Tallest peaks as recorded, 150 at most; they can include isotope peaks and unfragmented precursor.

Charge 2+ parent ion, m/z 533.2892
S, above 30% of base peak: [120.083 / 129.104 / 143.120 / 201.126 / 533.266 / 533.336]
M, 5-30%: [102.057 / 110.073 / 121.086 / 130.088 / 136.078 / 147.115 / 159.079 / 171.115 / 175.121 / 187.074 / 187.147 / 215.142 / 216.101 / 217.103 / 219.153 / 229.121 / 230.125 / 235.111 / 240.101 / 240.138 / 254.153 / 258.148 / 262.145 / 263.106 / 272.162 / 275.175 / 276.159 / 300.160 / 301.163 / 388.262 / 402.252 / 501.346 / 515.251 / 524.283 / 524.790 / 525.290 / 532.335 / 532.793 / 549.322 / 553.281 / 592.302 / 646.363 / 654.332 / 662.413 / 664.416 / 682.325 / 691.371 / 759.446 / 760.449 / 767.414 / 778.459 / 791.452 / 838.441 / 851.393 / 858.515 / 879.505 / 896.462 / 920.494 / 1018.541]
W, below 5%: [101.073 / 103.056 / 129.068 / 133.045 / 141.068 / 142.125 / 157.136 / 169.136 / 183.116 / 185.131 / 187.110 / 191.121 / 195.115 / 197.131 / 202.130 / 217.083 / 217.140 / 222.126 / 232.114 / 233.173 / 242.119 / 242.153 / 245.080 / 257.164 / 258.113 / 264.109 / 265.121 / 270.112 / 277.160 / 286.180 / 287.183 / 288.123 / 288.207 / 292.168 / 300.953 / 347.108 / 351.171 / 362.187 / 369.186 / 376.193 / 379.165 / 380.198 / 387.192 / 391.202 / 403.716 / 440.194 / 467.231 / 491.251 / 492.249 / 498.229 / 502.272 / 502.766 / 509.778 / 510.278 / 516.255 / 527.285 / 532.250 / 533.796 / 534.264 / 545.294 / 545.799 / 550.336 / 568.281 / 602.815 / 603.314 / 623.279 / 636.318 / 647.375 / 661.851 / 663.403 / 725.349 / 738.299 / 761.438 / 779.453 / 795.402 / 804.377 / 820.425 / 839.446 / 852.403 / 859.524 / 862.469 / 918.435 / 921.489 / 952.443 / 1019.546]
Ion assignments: 147.115 (y1) | 275.175 (y2) | 388.262 (y3) | 501.346 (y4) | 664.416 (y5) | 778.459 (y6) | 879.505 (y7) | 187.074 (b2) | 288.123 (b3) | 129.104 (y1-18) | 130.088 (y1-17) | 257.164 (y2-18) | 258.148 (y2-17) | 761.438 (y6-17) | 270.112 (b3-18) | 159.079 (a2) | 524.283 (p-18(2+)) | 101.073 (imm Q) | 136.078 (imm Y)
Proposed sequence: DATNYLLQK
Estimated confidence: 0.99
Elemental formula: C47H76N12O16 | Calculated monoisotopic mass: 1064.5502 Da | Precursor error: +12.8 ppm | Cleavages seen: 7 of 8 | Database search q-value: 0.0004 | Residues whose order the peaks leave open: D1-A2

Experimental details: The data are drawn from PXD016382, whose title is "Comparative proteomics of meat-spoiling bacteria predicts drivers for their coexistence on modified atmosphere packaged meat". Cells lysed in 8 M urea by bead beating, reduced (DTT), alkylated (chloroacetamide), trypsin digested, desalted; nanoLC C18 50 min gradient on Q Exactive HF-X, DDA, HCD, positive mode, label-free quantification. The sample: material: bacterial cells; medium: meat simulation medium; time: exponential growth phase. Enzymatic digestion was performed using trypsin. Spectra were acquired by HCD fragmentation; the instrument was Q Exactive HF-X.